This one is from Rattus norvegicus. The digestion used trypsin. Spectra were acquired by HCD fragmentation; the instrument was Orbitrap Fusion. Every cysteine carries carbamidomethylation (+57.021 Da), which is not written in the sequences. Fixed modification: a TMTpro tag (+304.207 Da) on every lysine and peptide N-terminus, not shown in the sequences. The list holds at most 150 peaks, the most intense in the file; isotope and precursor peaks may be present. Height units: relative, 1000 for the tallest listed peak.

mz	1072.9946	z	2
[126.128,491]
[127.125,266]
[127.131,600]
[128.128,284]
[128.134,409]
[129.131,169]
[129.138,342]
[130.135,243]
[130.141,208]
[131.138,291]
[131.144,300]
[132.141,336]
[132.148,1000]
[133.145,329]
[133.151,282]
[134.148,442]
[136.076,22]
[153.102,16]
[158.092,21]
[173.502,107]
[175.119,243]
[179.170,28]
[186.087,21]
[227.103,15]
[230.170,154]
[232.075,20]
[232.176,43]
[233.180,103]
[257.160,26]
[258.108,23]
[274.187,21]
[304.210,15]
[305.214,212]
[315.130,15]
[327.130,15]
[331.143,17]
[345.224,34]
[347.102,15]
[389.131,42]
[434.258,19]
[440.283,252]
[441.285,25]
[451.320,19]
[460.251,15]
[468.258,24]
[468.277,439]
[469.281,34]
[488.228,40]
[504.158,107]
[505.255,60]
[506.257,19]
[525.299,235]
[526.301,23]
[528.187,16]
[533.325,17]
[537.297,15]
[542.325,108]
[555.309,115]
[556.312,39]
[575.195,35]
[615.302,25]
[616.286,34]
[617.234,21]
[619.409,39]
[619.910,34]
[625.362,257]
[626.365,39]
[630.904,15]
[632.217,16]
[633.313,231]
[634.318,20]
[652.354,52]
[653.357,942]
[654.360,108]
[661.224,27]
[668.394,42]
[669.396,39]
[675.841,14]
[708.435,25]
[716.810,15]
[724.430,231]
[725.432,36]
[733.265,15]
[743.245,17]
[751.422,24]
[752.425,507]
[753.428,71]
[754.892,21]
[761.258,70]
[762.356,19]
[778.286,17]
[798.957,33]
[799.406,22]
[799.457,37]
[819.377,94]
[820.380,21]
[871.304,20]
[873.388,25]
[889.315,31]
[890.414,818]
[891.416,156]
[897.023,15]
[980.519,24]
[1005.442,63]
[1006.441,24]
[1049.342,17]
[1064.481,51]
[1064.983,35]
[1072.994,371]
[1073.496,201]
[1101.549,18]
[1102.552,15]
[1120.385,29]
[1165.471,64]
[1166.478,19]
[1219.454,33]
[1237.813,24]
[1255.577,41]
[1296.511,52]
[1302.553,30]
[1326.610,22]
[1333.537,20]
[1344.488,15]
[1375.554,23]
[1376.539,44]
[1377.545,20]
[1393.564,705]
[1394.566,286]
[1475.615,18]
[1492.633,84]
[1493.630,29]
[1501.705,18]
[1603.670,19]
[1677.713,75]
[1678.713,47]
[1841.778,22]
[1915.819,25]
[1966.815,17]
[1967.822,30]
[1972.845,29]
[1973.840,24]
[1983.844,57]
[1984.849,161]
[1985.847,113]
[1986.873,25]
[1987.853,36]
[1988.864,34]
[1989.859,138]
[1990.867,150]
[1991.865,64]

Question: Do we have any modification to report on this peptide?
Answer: The answer is no.

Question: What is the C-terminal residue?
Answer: Residue: arginine (R).

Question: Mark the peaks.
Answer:
| m/z | ion |
|---|---|
| 175.12 | y1 |
| 274.19 | y2 |
| 345.22 | y3 |
| 505.26 | y4 |
| 633.31 | y5 |
| 762.36 | y6 |
| 819.38 | y7 |
| 890.41 | y8 |
| 1005.44 | y9 |
| 1165.47 | y10 |
| 1296.51 | y11 |
| 1393.56 | y12 |
| 1492.63 | y13 |
| 1677.71 | y15 |
| 468.28 | b1 |
| 525.30 | b2 |
| 653.36 | b3 |
| 752.43 | b4 |
| 980.52 | b6 |
| 1255.58 | b8 |
| 1326.61 | b9 |
| 158.09 | y1-NH3 |
| 257.16 | y2-NH3 |
| 488.23 | y4-NH3 |
| 616.29 | y5-NH3 |
| 873.39 | y8-NH3 |
| 1375.55 | y12-H2O |
| 1376.54 | y12-NH3 |
| 1475.62 | y13-NH3 |
| 1603.67 | y14-NH3 |
| 440.28 | a1 |
| 625.36 | a3 |
| 724.43 | a4 |
| 1064.48 | precursor-NH3++ |
| 1072.99 | precursor++ |
| 186.09 | int. GQ |
| 232.08 | int. CA |
| 258.11 | int. EQ |
| 315.13 | int. GEQ |
| 331.14 | int. CAV |
| 347.10 | int. CDA |
| 389.13 | int. PMC |
| 504.16 | int. PMCD |
| 575.20 | int. PMCDA |
| 632.22 | int. PMCDAG |
| 136.08 | Y immonium |
| 305.21 | cleaved tag |
| 126.13 | reporter |
| 127.13 | reporter |
| 127.13 | reporter |
| 128.13 | reporter |
| 128.13 | reporter |
| 129.13 | reporter |
| 129.14 | reporter |
| 130.14 | reporter |
| 130.14 | reporter |
| 131.14 | reporter |
| 131.14 | reporter |
| 132.14 | reporter |
| 132.15 | reporter |
| 133.15 | reporter |
| 133.15 | reporter |
| 134.15 | reporter |
| 441.29 | a1 M+1 |
| 469.28 | b1 M+1 |
| 506.26 | y4 M+1 |
| 526.30 | b2 M+1 |
| 626.37 | a3 M+1 |
| 634.32 | y5 M+1 |
| 654.36 | b3 M+1 |
| 725.43 | a4 M+1 |
| 753.43 | b4 M+1 |
| 820.38 | y7 M+1 |
| 891.42 | y8 M+1 |
| 1006.44 | y9 M+1 |
| 1064.98 | precursor-NH3++ M+1 |
| 1073.50 | precursor++ M+1 |
| 1166.48 | y10 M+1 |
| 1377.55 | y12-NH3 M+1 |
| 1394.57 | y12 M+1 |
| 1493.63 | y13 M+1 |
| 1678.71 | y15 M+1 |

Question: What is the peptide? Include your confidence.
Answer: YGQVPMCDAGEQCAVR
Conf.: 0.99

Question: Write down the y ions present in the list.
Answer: y1, y2, y3, y4, y5, y6, y7, y8, y9, y10, y11, y12, y13 and y15.